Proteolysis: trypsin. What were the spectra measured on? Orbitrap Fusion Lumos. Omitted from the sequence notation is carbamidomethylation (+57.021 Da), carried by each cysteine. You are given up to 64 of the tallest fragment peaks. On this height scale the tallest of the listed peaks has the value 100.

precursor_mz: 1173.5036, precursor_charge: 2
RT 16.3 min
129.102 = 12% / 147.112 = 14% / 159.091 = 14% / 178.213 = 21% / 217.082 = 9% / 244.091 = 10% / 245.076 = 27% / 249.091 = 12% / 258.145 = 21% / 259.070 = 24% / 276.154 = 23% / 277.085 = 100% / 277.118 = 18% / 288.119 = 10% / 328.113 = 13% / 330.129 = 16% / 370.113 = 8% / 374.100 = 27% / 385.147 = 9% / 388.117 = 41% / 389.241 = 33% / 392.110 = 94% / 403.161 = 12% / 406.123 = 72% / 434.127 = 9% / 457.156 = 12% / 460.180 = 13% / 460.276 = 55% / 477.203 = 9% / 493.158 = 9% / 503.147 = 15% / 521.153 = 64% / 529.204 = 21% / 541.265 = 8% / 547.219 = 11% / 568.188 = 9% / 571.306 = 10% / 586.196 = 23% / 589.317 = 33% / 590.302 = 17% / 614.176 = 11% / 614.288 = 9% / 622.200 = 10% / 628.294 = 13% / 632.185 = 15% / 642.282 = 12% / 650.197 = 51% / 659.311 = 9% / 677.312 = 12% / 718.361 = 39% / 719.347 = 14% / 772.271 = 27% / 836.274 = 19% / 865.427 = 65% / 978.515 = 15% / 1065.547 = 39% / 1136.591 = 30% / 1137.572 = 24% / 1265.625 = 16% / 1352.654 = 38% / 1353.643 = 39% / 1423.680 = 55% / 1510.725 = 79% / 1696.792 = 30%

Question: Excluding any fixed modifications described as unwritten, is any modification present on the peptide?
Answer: Yes - oxidation on M3.

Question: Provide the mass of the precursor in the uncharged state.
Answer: First m/z − 1.00728, then × 2: 2344.993 Da.

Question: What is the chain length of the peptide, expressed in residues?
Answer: Length: 20 residues.

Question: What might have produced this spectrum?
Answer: {"DEM[Oxidation]EEWSASEASLFEEALEK": "99%"}

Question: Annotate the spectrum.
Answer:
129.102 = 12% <y1-H2O> / 147.112 = 14% <y1> / 159.091 = 14% <immonium W> / 178.213 = 21% <?> / 217.082 = 9% <a2> / 244.091 = 10% <?> / 245.076 = 27% <b2> / 249.091 = 12% <int. EM[Oxidation]-CO> / 258.145 = 21% <y2-H2O> / 259.070 = 24% <?> / 276.154 = 23% <y2> / 277.085 = 100% <int. EM[Oxidation]> / 277.118 = 18% <int. FE> / 288.119 = 10% <int. ASE> / 328.113 = 13% <b3-CH4SO> / 330.129 = 16% <int. EEA> / 370.113 = 8% <?> / 374.100 = 27% <b3-H2O> / 385.147 = 9% <int. EWS-H2O> / 388.117 = 41% <int. EM[Oxidation]E-H2O> / 389.241 = 33% <y3> / 392.110 = 94% <b3> / 403.161 = 12% <int. EWS> / 406.123 = 72% <int. EM[Oxidation]E> / 434.127 = 9% <?> / 457.156 = 12% <b4-CH4SO> / 460.180 = 13% <?> / 460.276 = 55% <y4> / 477.203 = 9% <?> / 493.158 = 9% <a4> / 503.147 = 15% <b4-H2O> / 521.153 = 64% <b4> / 529.204 = 21% <?> / 541.265 = 8% <?> / 547.219 = 11% <?> / 568.188 = 9% <?> / 571.306 = 10% <y5-H2O> / 586.196 = 23% <b5-CH4SO> / 589.317 = 33% <y5> / 590.302 = 17% <?> / 614.176 = 11% <?> / 614.288 = 9% <?> / 622.200 = 10% <a5> / 628.294 = 13% <?> / 632.185 = 15% <b5-H2O> / 642.282 = 12% <?> / 650.197 = 51% <b5> / 659.311 = 9% <?> / 677.312 = 12% <?> / 718.361 = 39% <y6> / 719.347 = 14% <?> / 772.271 = 27% <b6-CH4SO> / 836.274 = 19% <b6> / 865.427 = 65% <y7> / 978.515 = 15% <y8> / 1065.547 = 39% <y9> / 1136.591 = 30% <y10> / 1137.572 = 24% <?> / 1265.625 = 16% <y11> / 1352.654 = 38% <y12> / 1353.643 = 39% <?> / 1423.680 = 55% <y13> / 1510.725 = 79% <y14> / 1696.792 = 30% <y15>

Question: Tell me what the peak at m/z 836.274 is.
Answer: m/z 836.274 represents b6, namely the first 6 residues (DEMEEW), charge 1+.

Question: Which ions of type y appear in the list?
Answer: y1, y2, y3, y4, y5, y6, y7, y8, y9, y10, y11, y12, y13, y14 and y15.

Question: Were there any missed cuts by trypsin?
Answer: Missed cleavages: none.

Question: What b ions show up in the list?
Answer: b2, b3, b4, b5 and b6.